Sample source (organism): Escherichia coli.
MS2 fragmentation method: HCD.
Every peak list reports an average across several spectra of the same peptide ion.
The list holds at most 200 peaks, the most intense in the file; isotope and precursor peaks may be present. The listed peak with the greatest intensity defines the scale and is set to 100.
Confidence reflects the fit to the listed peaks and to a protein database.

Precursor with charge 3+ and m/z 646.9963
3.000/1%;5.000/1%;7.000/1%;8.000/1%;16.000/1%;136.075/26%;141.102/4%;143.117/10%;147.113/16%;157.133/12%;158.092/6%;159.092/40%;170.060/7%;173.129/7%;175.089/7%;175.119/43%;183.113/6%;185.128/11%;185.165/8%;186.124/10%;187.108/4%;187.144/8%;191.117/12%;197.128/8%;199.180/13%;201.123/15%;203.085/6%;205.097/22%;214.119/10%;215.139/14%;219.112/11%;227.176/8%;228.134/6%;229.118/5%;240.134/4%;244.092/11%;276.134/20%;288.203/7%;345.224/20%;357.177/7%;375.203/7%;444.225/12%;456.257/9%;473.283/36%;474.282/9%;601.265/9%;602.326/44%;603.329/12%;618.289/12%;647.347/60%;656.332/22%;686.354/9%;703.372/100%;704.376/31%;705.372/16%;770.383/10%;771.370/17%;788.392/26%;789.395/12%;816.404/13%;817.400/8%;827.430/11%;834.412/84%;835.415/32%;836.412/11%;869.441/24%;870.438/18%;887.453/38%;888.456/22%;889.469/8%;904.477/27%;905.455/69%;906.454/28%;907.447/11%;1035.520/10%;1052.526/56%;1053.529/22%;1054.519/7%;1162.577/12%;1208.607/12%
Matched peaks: 175.12: y1; 288.20: y2; 345.22: y3; 473.28: y4; 602.33: y5; 703.37: y6; 834.41: y7; 905.46: y8; 1052.53: y9; 1208.61: y11; 205.10: b2; 276.13: b3; 375.20: b4; 618.29: b6; 788.39: b8; 887.45: b9; 158.09: y1-NH3; 456.26: y4-NH3; 816.40: y7-H2O; 444.23: y8-H2O^2; 601.27: b6-NH3; 770.38: b8-H2O; 771.37: b8-NH3; 175.09: int(AM-CO); 186.12: int(VN-CO); 191.12: int(FA-CO); 203.09: int(AM); 214.12: int(VN); 219.11: int(FA); 228.13: int(GAV); 244.09: int(NE); 357.18: int(NEL); 474.28: y4+i; 603.33: y5+i; 704.38: y6+i; 705.37: y6+2i; 789.40: b8+i; 817.40: y7-H2O+i; 835.42: y7+i; 836.41: y7+2i; 888.46: b9+i; 889.47: b9+2i; 906.45: y8+i; 907.45: y8+2i; 1053.53: y9+i; 1054.52: y9+2i
Assignment: FGAVNELGVFAMTEQGLR - 99%
Mods: none
Elemental formula: C86H135N23O26S
Calculated mass: 1937.9669 Da
Share of listed intensity explained: 70%
Cleavages seen: 15 of 17
Protein's organism: Escherichia coli
Order not shown by the fragments: F1-G2, N5-E6